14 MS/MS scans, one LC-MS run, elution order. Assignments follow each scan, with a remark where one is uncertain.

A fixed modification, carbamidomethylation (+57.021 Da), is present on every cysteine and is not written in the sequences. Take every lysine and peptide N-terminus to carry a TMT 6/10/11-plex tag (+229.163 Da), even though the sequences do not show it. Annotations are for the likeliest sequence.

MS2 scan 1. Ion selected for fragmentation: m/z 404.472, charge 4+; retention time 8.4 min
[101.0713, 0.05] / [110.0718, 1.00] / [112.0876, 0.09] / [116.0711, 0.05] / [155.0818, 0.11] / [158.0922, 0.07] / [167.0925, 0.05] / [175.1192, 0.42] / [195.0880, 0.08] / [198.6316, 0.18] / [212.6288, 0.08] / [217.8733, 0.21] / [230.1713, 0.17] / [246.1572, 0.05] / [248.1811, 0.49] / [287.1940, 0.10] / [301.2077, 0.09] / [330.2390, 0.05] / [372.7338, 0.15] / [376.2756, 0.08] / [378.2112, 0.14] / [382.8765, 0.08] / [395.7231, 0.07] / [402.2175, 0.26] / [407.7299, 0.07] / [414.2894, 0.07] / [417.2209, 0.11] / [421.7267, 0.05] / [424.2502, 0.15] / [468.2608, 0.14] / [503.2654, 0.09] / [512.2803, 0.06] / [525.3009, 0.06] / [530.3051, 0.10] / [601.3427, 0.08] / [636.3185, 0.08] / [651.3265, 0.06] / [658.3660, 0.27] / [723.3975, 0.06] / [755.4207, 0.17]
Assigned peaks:
101.0713  Q immonium
110.0718  H immonium
112.0876  R-NH3 immonium
155.0818  int(PG)
158.0922  y1-NH3
175.1192  y1
212.6288  b2++
230.1713  tag ion
287.1940  b1
378.2112  y7++
417.2209  y3
421.7267  b6-H2O++
424.2502  b2
525.3009  b3
530.3051  y4
601.3427  y5
658.3660  y6
723.3975  b5
755.4207  y7
Matches: {"GHTPTHPGALNQR": 0.99}
Modifications: only the fixed ones; Elemental formula: C66[13C]4H112N23[15N]O20; Theoretical neutral mass: 1613.8589 Da; Neutral mass: 1613.859 Da

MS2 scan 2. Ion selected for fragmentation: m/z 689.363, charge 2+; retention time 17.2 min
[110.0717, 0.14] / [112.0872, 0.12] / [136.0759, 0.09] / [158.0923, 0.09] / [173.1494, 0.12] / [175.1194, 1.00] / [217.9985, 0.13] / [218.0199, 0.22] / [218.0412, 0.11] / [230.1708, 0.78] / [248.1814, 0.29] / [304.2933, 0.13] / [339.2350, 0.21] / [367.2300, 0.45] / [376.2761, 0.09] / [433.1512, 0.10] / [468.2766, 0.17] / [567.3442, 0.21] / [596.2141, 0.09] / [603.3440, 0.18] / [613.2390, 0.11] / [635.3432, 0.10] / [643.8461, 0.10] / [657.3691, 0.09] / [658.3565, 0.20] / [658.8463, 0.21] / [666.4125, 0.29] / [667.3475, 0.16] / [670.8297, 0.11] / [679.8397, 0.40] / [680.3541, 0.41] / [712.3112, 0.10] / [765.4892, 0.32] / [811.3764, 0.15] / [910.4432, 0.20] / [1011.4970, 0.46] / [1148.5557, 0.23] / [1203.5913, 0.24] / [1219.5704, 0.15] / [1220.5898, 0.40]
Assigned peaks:
110.0717  H immonium
112.0872  R-NH3 immonium
136.0759  Y immonium
158.0923  y1-NH3
175.1194  y1
230.1708  tag ion
339.2350  a1
367.2300  b1
433.1512  y3-NH3
468.2766  b2
567.3442  b3
596.2141  y4-NH3
613.2390  y4
666.4125  b4
680.3541  p-H2O++
712.3112  y5
765.4892  b5
811.3764  y6
910.4432  y7
1011.4970  y8
1203.5913  b8
Matches: {"HTVVVYCDR": 0.99}
Modifications: only the fixed ones; Elemental formula: C57[13C]4H97N16[15N]O17S; Theoretical neutral mass: 1376.7074 Da; Neutral mass: 1376.711 Da

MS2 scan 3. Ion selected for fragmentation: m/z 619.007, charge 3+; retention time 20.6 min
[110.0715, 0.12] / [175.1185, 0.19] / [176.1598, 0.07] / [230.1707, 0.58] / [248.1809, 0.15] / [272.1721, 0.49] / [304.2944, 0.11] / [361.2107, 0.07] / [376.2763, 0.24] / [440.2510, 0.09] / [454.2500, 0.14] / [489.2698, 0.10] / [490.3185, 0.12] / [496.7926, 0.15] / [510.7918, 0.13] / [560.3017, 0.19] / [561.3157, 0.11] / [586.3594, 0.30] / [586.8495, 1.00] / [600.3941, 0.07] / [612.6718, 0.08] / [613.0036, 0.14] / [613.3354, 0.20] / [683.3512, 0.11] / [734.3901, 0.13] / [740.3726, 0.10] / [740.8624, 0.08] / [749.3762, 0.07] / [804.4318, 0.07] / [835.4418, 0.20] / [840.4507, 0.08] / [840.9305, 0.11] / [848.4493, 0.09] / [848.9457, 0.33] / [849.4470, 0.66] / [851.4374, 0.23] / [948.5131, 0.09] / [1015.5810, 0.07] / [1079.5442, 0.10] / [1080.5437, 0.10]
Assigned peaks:
230.1707  tag ion
376.2763  y1
454.2500  b3++
490.3185  y2
510.7918  b4++
561.3157  b5++
613.0036  p-H2O+++
613.3354  p-NH3+++
683.3512  b7++
734.3901  y4
740.3726  b8++
835.4418  y5
Matches: {"KCCLTDENK": 0.99}
Modifications: only the fixed ones; Elemental formula: C69[13C]12H138N17[15N]3O24S2; Theoretical neutral mass: 1853.9948 Da; Neutral mass: 1853.999 Da

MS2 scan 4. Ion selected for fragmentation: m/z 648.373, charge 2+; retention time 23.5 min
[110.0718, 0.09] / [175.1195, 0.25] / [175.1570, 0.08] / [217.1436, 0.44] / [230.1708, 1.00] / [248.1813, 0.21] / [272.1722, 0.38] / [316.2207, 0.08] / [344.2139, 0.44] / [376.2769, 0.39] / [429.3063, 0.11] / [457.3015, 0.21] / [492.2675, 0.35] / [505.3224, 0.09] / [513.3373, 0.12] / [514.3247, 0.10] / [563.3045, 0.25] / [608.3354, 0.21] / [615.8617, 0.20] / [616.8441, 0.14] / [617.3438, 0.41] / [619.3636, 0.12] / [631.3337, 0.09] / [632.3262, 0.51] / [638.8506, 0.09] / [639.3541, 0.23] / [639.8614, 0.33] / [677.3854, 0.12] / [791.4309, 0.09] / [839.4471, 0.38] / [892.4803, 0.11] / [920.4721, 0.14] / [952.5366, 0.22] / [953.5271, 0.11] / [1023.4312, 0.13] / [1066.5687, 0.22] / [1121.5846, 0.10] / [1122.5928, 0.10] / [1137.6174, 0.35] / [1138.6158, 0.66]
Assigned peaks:
230.1708  tag ion
316.2207  a1
344.2139  b1
376.2769  y1
429.3063  a2
457.3015  b2
505.3224  y2
514.3247  b3
619.3636  y3
639.8614  p-NH3++
677.3854  b4
791.4309  b5
839.4471  y5
892.4803  a6
920.4721  b6
952.5366  y6
Matches: {"NLGYNEK": 0.99}
Modifications: only the fixed ones; Elemental formula: C52[13C]8H96N12[15N]2O17; Theoretical neutral mass: 1294.7287 Da; Neutral mass: 1294.731 Da

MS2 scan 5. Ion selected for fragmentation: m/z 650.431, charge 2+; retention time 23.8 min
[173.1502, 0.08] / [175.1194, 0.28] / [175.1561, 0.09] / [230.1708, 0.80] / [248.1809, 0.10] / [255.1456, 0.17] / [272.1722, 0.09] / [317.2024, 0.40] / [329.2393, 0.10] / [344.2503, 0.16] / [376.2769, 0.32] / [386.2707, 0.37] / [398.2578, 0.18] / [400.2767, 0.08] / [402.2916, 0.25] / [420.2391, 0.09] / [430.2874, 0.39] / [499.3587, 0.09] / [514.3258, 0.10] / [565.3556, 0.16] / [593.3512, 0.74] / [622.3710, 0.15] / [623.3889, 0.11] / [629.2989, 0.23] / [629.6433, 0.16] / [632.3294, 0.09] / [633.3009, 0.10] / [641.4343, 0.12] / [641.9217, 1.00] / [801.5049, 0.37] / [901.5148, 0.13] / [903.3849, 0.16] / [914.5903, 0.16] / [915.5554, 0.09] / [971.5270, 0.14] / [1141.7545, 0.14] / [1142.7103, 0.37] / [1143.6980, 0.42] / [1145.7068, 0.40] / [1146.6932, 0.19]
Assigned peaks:
230.1708  tag ion
376.2769  y1
386.2707  b1
499.3587  b2
641.9217  p-NH3++
801.5049  y6
914.5903  y7
Matches: {"RIPAGSLK": 0.90}
Modifications: only the fixed ones; Elemental formula: C53[13C]8H108N14[15N]2O14; Theoretical neutral mass: 1298.8440 Da; Neutral mass: 1298.847 Da

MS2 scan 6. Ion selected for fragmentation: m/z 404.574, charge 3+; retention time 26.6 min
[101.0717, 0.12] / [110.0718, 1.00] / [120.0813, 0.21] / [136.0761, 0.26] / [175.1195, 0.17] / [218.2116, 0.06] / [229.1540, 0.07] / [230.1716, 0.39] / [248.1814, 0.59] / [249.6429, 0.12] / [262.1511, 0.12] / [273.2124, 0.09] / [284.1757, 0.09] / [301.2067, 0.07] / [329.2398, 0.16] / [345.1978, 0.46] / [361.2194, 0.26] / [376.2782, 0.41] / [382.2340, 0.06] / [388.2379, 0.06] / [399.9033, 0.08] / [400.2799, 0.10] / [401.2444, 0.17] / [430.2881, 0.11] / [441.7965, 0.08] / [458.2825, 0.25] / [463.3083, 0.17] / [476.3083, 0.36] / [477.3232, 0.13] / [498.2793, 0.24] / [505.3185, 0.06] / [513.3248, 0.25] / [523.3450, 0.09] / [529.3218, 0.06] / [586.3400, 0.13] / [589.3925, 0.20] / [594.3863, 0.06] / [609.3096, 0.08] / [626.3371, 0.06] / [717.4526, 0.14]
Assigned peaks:
136.0761  Y immonium
230.1716  tag ion
273.2124  a1
301.2067  b1
376.2782  y1
463.3083  y2
529.3218  b3
586.3400  b4
Matches: {"ALDGYSK": 0.95}
Modifications: only the fixed ones; Elemental formula: C49[13C]8H92N10[15N]2O16; Theoretical neutral mass: 1210.6963 Da; Neutral mass: 1210.700 Da

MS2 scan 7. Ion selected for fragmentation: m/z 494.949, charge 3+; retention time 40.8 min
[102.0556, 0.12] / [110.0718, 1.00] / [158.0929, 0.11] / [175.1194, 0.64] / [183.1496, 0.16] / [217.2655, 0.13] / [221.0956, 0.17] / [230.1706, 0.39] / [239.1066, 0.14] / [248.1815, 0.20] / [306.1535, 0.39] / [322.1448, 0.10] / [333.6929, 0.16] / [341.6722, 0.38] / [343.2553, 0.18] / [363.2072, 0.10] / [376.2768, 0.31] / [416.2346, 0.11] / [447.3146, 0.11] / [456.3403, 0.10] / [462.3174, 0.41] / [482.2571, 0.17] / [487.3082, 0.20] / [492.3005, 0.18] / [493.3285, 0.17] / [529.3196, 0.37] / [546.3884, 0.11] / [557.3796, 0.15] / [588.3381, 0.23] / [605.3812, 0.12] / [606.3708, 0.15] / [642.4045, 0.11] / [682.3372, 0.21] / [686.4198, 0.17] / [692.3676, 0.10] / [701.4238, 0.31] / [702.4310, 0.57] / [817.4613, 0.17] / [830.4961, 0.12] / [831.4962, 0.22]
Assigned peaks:
102.0556  E immonium
110.0718  H immonium
158.0929  y1-NH3
175.1194  y1
230.1706  tag ion
306.1535  b3++
341.6722  b4++
482.2571  b2
605.3812  y5
682.3372  b4
702.4310  y6
Matches: {"DHEAVPLGIFR": 0.99}
Modifications: only the fixed ones; Elemental formula: C65[13C]4H108N17[15N]O18; Theoretical neutral mass: 1481.8194 Da; Neutral mass: 1481.825 Da

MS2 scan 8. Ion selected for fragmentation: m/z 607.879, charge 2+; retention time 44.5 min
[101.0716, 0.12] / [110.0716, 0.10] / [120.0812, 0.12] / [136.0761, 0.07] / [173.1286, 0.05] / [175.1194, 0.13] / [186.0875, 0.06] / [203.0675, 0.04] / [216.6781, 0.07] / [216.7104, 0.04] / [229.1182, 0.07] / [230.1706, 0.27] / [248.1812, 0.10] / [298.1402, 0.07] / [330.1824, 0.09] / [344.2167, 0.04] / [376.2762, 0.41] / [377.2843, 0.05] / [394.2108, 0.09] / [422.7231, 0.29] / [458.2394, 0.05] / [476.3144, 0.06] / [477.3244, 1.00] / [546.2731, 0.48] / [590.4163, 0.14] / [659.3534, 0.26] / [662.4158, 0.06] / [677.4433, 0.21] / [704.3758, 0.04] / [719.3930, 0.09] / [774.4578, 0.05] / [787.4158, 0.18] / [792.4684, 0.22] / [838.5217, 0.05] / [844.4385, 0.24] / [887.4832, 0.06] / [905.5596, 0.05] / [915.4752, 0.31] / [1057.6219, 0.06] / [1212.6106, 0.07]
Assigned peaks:
120.0812  F immonium
175.1194  y1
230.1706  tag ion
476.3144  b2
662.4158  b4
838.5217  y8
Matches: {"FVVSPPALR": 0.90}
Modifications: only the fixed ones; Elemental formula: C55[13C]4H96N13[15N]O13; Theoretical neutral mass: 1213.7386 Da; Neutral mass: 1213.743 Da
Another precursor seems to contribute: NSDIQGALDSITK/3 at m/z 607.35, with y1 376.2762, y2 477.3244, b3 546.2731, b4 659.3534, y4 677.4433, b5 787.4158, y5 792.4684, b6 844.4385, b7 915.4752

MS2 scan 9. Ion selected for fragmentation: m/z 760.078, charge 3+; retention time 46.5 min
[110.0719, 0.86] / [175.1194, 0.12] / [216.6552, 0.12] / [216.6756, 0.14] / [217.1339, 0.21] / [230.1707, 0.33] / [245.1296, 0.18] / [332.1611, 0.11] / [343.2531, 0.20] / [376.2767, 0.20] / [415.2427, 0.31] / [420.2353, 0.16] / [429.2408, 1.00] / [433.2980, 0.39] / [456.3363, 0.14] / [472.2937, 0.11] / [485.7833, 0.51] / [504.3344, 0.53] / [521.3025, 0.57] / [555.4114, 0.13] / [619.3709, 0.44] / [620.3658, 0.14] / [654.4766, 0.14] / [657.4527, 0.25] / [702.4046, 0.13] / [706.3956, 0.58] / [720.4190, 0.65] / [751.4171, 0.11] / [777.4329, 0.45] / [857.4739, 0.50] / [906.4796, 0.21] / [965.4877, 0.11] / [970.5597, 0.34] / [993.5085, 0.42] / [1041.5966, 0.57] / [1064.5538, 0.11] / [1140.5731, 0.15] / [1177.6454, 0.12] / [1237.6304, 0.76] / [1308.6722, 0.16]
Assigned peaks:
110.0719  H immonium
217.1339  int(PF-CO)
230.1707  tag ion
245.1296  int(PF)
332.1611  int(PFS)
376.2767  y1
420.2353  b5-H2O++
429.2408  b5++
433.2980  y2
472.2937  b2
485.7833  b6++
504.3344  y3
521.3025  b7++
619.3709  b3
702.4046  b4-H2O
706.3956  y5
720.4190  b4
777.4329  y6
857.4739  b5
906.4796  y7
970.5597  b6
993.5085  y8
1041.5966  b7
1140.5731  y9
1237.6304  y10
1308.6722  y11
Matches: {"EIFTHLAPFSEASDAGK": 0.95, "IEFTHLAPFSEASDAGK": 0.05}
Modifications: only the fixed ones; Elemental formula: C98[13C]8H162N22[15N]2O31; Theoretical neutral mass: 2277.2047 Da; Neutral mass: 2277.212 Da

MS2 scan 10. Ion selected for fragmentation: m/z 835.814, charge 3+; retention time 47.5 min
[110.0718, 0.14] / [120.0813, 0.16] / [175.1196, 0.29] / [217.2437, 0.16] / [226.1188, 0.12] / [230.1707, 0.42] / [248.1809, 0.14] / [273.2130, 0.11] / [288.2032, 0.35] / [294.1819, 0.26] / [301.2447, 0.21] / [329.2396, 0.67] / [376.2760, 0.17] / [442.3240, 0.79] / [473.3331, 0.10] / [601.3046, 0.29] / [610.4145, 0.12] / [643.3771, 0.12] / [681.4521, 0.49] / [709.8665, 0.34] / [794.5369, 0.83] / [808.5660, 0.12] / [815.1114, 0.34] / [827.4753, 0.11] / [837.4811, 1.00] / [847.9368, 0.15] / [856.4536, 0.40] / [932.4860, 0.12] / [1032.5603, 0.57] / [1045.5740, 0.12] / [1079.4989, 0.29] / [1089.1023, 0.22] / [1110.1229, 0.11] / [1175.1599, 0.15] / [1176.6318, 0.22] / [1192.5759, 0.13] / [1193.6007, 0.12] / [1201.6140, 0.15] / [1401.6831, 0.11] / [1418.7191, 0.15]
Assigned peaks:
175.1196  y1
226.1188  int(PQ)
230.1707  tag ion
288.2032  y2
294.1819  int(PPV)
301.2447  a1
329.2396  b1
442.3240  b2
610.4145  b4
681.4521  b5
709.8665  y11++
794.5369  b6
847.9368  y14-NH3++
856.4536  y14++
1032.5603  y18++
1089.1023  y19++
1418.7191  y11
Matches: {"VLPAALPPVPQPVCTYRELR": 0.90}
Modifications: only the fixed ones; Elemental formula: C112[13C]4H190N29[15N]O29S; Theoretical neutral mass: 2504.4140 Da; Neutral mass: 2504.420 Da

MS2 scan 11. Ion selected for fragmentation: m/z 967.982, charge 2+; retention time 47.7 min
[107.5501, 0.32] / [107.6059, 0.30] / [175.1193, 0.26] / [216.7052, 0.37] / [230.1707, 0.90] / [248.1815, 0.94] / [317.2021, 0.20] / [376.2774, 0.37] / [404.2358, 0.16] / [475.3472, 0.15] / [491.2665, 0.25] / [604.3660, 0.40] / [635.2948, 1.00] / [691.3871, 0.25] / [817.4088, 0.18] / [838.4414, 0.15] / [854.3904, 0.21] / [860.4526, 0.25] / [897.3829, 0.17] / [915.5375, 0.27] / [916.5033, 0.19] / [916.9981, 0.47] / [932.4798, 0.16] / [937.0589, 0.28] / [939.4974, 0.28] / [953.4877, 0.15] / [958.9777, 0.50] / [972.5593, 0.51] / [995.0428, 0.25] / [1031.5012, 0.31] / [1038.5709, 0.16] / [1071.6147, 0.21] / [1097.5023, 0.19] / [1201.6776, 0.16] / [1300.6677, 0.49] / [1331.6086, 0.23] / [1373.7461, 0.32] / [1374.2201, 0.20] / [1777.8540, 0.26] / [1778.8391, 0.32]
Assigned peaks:
175.1193  y1
230.1707  tag ion
317.2021  b1
404.2358  b2
491.2665  b3
635.2948  y6
691.3871  b5
838.4414  b6
897.3829  y8
939.4974  b7
958.9777  p-H2O++
1038.5709  b8
1097.5023  y10
1300.6677  b10
1331.6086  y12
Matches: {"SSSLSFTVFDMSGQGR": 0.99}
Modifications: only the fixed ones; Elemental formula: C80[13C]4H132N21[15N]O28S; Theoretical neutral mass: 1933.9407 Da; Neutral mass: 1933.949 Da

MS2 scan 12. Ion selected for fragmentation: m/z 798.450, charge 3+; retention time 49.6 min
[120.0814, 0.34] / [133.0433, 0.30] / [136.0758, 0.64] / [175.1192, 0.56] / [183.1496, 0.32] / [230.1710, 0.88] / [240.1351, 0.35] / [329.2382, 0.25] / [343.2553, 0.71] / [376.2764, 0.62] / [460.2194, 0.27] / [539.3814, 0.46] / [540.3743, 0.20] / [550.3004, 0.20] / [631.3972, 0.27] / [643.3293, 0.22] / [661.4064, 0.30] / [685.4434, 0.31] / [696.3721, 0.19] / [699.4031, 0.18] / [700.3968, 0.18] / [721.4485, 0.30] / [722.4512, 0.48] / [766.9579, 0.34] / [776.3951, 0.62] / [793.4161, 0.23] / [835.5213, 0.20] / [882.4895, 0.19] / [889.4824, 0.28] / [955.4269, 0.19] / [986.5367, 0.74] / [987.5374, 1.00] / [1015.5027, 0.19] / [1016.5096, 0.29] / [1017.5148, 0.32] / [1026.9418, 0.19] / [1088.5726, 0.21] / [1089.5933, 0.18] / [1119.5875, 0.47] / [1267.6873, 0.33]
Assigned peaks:
136.0758  Y immonium
175.1192  y1
230.1710  tag ion
661.4064  b7++
Matches: {"KVLYVMELLQNQDEGR": 0.60, "anything else": 0.40}
Neutral mass: 2392.328 Da

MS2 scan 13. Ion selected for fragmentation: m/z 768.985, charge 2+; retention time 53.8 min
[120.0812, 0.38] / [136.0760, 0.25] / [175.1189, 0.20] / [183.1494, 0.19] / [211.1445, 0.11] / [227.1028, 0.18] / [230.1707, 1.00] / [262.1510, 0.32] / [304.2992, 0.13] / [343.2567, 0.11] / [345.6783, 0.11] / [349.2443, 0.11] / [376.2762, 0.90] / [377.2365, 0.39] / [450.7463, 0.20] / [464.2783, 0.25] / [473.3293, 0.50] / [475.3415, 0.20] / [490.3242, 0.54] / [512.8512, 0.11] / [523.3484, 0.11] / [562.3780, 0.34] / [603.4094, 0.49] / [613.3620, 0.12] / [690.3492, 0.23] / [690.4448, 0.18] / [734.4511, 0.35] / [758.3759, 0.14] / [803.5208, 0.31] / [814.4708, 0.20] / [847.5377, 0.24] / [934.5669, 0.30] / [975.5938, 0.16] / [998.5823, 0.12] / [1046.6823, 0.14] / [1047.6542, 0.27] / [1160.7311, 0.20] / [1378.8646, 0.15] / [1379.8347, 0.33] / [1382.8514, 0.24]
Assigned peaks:
120.0812  F immonium
230.1707  tag ion
349.2443  a1
376.2762  y1
377.2365  b1
475.3415  y2
490.3242  b2
562.3780  y3
603.4094  b3
690.4448  y4
734.4511  b4
803.5208  y5
847.5377  b5
934.5669  y6
975.5938  b6
1047.6542  y7
1160.7311  y8
Matches: {"FLLMLQSVK": 0.99}
Modifications: only the fixed ones; Elemental formula: C67[13C]8H127N13[15N]2O16S; Theoretical neutral mass: 1535.9515 Da; Neutral mass: 1535.955 Da

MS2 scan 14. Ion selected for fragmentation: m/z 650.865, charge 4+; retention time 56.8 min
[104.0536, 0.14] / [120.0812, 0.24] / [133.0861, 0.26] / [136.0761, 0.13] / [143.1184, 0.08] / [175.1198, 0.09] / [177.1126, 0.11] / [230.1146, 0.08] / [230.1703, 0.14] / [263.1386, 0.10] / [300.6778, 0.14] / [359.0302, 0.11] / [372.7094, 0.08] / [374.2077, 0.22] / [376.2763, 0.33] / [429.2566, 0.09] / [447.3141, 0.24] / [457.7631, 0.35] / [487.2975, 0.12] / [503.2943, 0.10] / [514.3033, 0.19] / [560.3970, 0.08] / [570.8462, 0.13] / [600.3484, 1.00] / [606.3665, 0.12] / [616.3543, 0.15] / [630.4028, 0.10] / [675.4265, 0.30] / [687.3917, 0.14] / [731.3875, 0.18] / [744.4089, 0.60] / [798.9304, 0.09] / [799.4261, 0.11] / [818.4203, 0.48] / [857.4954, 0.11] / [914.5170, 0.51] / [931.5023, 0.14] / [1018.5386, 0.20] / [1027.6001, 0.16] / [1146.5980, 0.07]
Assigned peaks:
104.0536  M immonium
175.1198  y1
230.1146  int(TQ)
230.1703  tag ion
300.6778  y6++
503.2943  y5
600.3484  y6
616.3543  b4
687.3917  b5
731.3875  y7
744.4089  b6
818.4203  y8
857.4954  b7
914.5170  b8
931.5023  y9
1018.5386  y10
1027.6001  b9
1146.5980  y11
Matches: {"DLSAAGIGLLAAATQSLSMPASLGR": 0.99}
Modifications: only the fixed ones; Elemental formula: C109[13C]4H195N30[15N]O36S; Theoretical neutral mass: 2599.4206 Da; Neutral mass: 2599.431 Da

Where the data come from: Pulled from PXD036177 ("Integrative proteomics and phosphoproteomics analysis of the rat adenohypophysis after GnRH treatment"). The sample comes from Rattus norvegicus. Proteins were subjected to digestion with trypsin. MS2 spectra: HCD, acquired on Q Exactive HF.